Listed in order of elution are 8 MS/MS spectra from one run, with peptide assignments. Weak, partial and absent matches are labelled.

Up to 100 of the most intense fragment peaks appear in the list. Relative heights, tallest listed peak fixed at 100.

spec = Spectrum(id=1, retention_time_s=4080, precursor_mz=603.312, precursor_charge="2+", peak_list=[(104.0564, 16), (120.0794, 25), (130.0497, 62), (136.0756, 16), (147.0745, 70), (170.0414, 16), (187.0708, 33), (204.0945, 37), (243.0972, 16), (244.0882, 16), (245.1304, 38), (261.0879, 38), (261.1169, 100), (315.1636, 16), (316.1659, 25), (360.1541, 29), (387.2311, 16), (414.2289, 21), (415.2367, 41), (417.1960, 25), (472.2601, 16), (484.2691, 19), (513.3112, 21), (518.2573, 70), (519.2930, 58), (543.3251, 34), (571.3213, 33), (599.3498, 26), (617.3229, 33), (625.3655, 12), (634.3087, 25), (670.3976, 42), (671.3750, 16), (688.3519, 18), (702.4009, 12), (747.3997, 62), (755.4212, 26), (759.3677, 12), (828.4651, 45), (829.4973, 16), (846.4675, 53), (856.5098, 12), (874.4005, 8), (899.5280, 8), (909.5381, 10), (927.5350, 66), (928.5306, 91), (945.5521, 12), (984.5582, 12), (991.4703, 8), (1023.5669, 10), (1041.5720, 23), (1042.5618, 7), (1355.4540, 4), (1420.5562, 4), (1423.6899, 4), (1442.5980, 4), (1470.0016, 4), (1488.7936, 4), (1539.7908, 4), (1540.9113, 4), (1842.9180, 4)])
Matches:
1. [+42.0106]-SMVVLDGSTVR [99%]
Matched intensity: 28% | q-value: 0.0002 | Measured neutral mass: 1204.609 Da | Order not shown by the fragments: G7-R11
Fragment annotation:
519.2930 y5
634.3087 y6 +D
747.3997 y7 +L
846.4675 y8 +V
945.5521 y9 +V
130.0497 b1 +[+42.0106]-S
261.0879 b2 +M
360.1541 b3 +V
828.4651 y8-H2O
927.5350 y9-H2O

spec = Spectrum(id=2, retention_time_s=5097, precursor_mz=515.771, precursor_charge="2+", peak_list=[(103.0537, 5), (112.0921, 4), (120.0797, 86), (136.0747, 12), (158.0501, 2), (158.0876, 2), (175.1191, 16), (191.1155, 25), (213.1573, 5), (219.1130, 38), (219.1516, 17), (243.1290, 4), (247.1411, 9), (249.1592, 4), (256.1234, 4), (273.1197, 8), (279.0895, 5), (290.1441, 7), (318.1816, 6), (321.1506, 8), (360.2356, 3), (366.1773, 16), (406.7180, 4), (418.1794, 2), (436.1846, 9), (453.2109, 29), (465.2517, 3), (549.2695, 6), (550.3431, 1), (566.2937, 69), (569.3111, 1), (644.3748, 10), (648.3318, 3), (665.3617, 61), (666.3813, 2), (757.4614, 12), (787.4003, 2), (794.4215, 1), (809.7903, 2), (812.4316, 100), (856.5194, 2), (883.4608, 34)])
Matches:
1. FAFVLYDR [99%]
Matched intensity: 83% | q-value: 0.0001 | Measured neutral mass: 1029.527 Da | Order not shown by the fragments: none
Fragment annotation:
175.1191 y1 +R
290.1441 y2 +D
453.2109 y3 +Y
566.2937 y4 +L
665.3617 y5 +V
812.4316 y6 +F
406.7180 y6(2+)
883.4608 y7 +A
219.1130 b2 +FA
366.1773 b3 +F
465.2517 b4 +V
273.1197 y2-NH3
436.1846 y3-NH3
549.2695 y4-NH3
648.3318 y5-NH3
794.4215 y6-H2O
191.1155 a2
318.1816 int. AFV
120.0797 Imm-F
136.0747 Imm-Y

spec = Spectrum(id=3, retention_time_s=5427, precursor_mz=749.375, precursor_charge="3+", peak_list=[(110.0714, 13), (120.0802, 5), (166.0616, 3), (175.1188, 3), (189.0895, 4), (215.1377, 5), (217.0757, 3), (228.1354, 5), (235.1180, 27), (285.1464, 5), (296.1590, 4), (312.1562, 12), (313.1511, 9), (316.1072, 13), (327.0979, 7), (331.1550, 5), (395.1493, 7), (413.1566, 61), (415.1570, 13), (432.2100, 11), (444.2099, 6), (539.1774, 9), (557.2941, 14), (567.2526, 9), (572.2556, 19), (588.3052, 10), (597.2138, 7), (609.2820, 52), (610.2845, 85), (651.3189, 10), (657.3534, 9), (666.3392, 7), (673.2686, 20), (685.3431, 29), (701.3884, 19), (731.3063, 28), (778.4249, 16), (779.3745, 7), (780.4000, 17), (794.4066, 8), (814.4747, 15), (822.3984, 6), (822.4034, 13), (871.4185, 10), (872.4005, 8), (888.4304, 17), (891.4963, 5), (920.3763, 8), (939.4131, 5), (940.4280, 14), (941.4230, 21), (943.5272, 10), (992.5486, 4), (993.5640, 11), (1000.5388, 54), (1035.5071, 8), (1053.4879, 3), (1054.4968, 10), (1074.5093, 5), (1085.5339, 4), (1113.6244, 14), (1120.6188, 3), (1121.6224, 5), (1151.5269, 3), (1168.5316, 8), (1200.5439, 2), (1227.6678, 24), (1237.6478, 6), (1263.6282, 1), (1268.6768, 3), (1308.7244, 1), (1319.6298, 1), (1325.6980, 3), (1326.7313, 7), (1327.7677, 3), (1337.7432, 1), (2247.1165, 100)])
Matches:
1. T[+79.9663]MRNSLHVNLGEILRPGGTT [65%]
2. TMRNS[+79.9663]LHVNLGEILRPGGTT [35%]
Measured neutral mass: 2245.103 Da
Fragment annotation under the best match:
432.2100 y5
588.3052 y6 +R
701.3884 y7 +L
814.4747 y8 +I
943.5272 y9 +E
1000.5388 y10 +G
1113.6244 y11 +L
1227.6678 y12 +N
1326.7313 y13 +V
920.3763 b7
567.2526 b9(2+) +VN
1308.7244 y13-H2O
572.2556 b5-H3PO4
685.3431 b6-H3PO4
822.4034 b7-H3PO4
1035.5071 b9-H3PO4
313.1511 int. PGGT
110.0714 Imm-H
Another precursor seems to contribute: DTLNLC[+57.0215]GIPVPHC[+57.0215], charge 2, m/z 748.35; its peaks: y2 316.1072, y3 413.1566, b4 444.2099, b5 557.2941, y5 609.2820, y8 939.4131

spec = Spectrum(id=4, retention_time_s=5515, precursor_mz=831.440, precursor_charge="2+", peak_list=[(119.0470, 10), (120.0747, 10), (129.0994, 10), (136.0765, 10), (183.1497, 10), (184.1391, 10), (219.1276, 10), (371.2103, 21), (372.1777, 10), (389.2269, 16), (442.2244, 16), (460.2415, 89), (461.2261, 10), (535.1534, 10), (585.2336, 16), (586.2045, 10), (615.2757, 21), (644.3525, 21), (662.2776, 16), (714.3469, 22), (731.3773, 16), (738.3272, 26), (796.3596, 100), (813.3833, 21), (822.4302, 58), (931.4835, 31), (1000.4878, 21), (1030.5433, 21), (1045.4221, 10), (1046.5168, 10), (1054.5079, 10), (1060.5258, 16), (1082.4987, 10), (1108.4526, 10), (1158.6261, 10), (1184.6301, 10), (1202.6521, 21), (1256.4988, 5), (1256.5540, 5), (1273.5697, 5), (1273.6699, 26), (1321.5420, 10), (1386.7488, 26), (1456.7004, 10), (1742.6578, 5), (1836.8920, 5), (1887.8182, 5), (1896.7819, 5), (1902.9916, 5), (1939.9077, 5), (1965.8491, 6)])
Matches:
1. QFIDQVVSTALPESK [90%]
Matched intensity: 41% | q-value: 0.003 | Measured neutral mass: 1660.865 Da | Order not shown by the fragments: Q1-F2, Q5-V6, V7-T9, A10-L11, P12-K15
Fragment annotation:
460.2415 y4
644.3525 y6 +AL
1158.6261 y11
1273.6699 y12 +D
1386.7488 y13 +I
731.3773 b6
1202.6521 b11
442.2244 y4-H2O
371.2103 b3-H2O
615.2757 b5-NH3
714.3469 b6-NH3
1184.6301 b11-H2O
822.4302 parent-H2O(2+)

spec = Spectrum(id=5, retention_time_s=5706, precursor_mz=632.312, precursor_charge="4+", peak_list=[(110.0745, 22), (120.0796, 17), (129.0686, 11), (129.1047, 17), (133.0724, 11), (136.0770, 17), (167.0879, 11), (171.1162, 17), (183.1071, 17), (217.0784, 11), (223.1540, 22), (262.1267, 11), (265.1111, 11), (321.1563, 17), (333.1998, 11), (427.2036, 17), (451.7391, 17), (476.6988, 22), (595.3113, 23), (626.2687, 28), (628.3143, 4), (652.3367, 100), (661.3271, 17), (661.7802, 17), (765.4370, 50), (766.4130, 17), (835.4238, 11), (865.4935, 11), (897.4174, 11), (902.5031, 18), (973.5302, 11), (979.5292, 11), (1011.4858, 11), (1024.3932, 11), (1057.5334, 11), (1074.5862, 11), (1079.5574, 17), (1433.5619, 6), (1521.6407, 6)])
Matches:
1. QESDRHTDALDAITAHLGIGSYR [90%]
Matched intensity: 48% | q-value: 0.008 | Measured neutral mass: 2525.219 Da | Order not shown by the fragments: Q1-I13, I19-R23
Fragment annotation:
595.3113 y5
652.3367 y6 +G
765.4370 y7 +L
451.7391 y8(2+) +H
973.5302 y9 +A
1074.5862 y10 +T
321.1563 y2-NH3
1057.5334 y10-NH3
476.6988 b8-NH3(2+)
626.2687 b11-NH3(2+)
661.7802 b12-NH3(2+)
136.0770 Imm-Y

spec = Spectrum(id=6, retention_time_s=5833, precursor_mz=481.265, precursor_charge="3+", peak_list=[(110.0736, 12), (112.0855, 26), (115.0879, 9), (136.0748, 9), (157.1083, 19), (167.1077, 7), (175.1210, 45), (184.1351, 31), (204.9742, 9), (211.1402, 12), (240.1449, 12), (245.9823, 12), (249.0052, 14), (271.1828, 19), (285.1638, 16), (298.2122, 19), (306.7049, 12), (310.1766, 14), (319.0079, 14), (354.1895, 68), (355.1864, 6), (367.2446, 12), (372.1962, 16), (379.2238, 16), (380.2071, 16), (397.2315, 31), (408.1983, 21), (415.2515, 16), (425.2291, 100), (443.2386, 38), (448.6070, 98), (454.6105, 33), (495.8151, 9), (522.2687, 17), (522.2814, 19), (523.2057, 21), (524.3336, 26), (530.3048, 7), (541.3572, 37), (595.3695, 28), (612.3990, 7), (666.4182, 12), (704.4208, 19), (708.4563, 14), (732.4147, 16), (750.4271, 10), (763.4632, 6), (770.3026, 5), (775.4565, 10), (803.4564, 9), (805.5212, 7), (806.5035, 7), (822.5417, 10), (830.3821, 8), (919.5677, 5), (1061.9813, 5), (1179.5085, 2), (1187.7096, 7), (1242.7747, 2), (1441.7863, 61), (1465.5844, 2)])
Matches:
1. RQS[+79.9663]APPLAPLRR [99%]
Matched intensity: 57% | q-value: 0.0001 | Measured neutral mass: 1440.773 Da | Order not shown by the fragments: R1-Q2, P6-L7, P9-R11
Fragment annotation:
175.1210 y1 +R
541.3572 y4 +PLR
271.1828 y4(2+)
612.3990 y5 +A
306.7049 y5(2+)
822.5417 y7 +PL
919.5677 y8 +P
495.8151 y9(2+) +A
285.1638 b2 +RQ
523.2057 b4 +S[+79.9663]A
830.3821 b7 +PPL
157.1083 y1-H2O
524.3336 y4-NH3
595.3695 y5-NH3
708.4563 y6-NH3
1187.7096 y11-H3PO4
354.1895 b3-H3PO4
425.2291 b4-H3PO4
522.2814 b5-H3PO4
732.4147 b7-H3PO4
803.4564 b8-H3PO4
448.6070 parent-H3PO4(3+)
1441.7863 parent
367.2446 int. PLR

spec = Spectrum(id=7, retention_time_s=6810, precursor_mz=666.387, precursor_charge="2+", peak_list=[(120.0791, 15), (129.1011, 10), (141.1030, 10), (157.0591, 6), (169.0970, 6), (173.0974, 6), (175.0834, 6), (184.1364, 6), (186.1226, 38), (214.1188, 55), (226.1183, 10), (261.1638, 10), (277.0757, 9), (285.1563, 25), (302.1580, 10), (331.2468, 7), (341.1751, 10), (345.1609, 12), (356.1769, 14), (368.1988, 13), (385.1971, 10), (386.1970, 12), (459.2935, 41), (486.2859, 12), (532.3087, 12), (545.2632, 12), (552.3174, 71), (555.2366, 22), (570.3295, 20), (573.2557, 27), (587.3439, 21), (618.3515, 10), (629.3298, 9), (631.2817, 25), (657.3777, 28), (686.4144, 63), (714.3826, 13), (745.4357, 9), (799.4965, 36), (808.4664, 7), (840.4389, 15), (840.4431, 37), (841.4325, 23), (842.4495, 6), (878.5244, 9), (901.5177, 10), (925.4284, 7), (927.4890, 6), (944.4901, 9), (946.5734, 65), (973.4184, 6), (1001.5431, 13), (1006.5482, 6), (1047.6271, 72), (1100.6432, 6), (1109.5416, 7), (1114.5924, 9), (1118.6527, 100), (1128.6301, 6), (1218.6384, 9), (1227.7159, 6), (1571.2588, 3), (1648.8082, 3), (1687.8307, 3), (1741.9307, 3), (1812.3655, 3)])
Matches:
1. NVATFLVQAGLAK [50%]
2. NVATFLVQAGIAK [50%]
Measured neutral mass: 1330.759 Da
Fragment annotation under the best match:
459.2935 y5
587.3439 y6 +Q
686.4144 y7 +V
799.4965 y8 +L
946.5734 y9 +F
1047.6271 y10 +T
1118.6527 y11 +A
214.1188 b2 +NV
285.1563 b3 +A
386.1970 b4 +T
745.4357 b7 +FLV
1001.5431 b10 +QAG
129.1011 y1-H2O
570.3295 y6-NH3
1100.6432 y11-H2O
368.1988 b4-H2O
629.3298 b6-NH3
927.4890 b9-NH3
186.1226 a2
657.3777 parent-H2O(2+)
120.0791 Imm-F

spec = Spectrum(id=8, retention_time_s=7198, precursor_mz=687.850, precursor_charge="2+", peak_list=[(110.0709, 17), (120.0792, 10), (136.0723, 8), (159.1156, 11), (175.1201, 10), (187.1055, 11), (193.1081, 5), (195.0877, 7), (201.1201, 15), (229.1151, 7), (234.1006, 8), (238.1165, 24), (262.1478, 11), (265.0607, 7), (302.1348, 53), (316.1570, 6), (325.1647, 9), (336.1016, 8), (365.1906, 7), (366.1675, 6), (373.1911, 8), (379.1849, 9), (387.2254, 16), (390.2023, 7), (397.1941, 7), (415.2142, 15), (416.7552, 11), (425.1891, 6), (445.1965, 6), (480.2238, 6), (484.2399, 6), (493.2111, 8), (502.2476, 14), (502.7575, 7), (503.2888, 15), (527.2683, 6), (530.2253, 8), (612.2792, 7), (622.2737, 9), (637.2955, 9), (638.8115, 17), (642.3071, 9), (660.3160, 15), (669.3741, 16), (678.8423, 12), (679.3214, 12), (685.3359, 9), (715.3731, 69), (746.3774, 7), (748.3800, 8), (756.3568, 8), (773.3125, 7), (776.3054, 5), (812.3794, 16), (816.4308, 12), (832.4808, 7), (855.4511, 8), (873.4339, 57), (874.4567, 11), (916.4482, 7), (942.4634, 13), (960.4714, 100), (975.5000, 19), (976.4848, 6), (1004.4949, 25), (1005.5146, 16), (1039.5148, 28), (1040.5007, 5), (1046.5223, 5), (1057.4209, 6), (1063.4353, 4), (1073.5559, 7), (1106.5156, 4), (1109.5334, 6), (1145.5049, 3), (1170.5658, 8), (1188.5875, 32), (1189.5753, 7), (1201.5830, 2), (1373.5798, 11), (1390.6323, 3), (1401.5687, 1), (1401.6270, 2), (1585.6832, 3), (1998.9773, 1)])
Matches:
1. SVDISGTPDQISR [90%]
Matched intensity: 48% | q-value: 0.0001 | Measured neutral mass: 1373.685 Da | Order not shown by the fragments: S1-V2, P8-D9, Q10-I11
Fragment annotation:
175.1201 y1 +R
262.1478 y2 +S
503.2888 y4 +QI
715.3731 y6 +PD
816.4308 y7 +T
873.4339 y8 +G
960.4714 y9 +S
1073.5559 y10 +I
1188.5875 y11 +D
187.1055 b2 +SV
302.1348 b3 +D
415.2142 b4 +I
502.2476 b5 +S
660.3160 b7 +GT
942.4634 y9-H2O
1170.5658 y11-H2O
484.2399 b5-H2O
642.3071 b7-H2O
159.1156 a2
678.8423 parent-H2O(2+)
679.3214 parent-NH3(2+)
229.1151 int. DI

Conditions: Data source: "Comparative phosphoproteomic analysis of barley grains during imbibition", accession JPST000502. Embryos from imbibed half-grains were extracted in 8 M urea, digested with Lys-C and trypsin, and SDB-XC desalted. Phosphopeptides were enriched by HAMMOC titania tips and analysed by LC-MS/MS on a TripleTOF 5600. Sample conditions: organism: Hordeum vulgare; strain: Golden Promise; material: embryo; extract: phosphopeptide enrichment (HAMMOC, titania). The digestion used trypsin. Data acquired on TripleTOF 5600.